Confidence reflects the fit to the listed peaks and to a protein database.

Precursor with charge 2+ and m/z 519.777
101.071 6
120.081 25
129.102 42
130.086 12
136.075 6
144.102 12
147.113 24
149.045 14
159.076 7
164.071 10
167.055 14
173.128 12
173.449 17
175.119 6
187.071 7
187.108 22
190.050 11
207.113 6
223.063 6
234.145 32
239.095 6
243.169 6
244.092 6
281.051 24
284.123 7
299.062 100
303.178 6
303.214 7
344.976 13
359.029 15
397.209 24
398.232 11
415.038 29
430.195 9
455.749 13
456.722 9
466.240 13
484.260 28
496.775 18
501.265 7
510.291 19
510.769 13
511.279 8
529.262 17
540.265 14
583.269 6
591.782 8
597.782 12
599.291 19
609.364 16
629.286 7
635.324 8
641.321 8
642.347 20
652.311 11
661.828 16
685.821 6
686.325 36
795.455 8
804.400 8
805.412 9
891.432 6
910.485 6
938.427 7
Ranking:
* AGDK[Carboxymethyl]VIYSK: 0.75
Measured neutral mass: 1037.539 Da
Interpreted peaks: a2 at 101.071 | y1-H2O at 129.102 | y1-NH3 at 130.086 | Imm-Y at 136.075 | y1 at 147.113 | y2 at 234.145 | b3 at 244.092 | y3 at 397.209 | y6 2+ at 398.232 | b4 at 430.195 | y7 2+ at 455.749 | y8 2+ at 484.260 | a5 at 501.265 | y4 at 510.291 | precursor-H2O 2+ at 510.769 | b5 at 529.262 | y5 at 609.364 | b6 at 642.347 | y6 at 795.455 | b7 at 805.412 | y7 at 910.485

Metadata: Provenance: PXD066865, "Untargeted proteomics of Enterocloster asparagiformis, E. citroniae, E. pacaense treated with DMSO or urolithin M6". Sample details: material: cell lysate; treatment: vehicle (DMSO); time: 4 h. Digestion protease: trypsin. These spectra were measured on Orbitrap Fusion.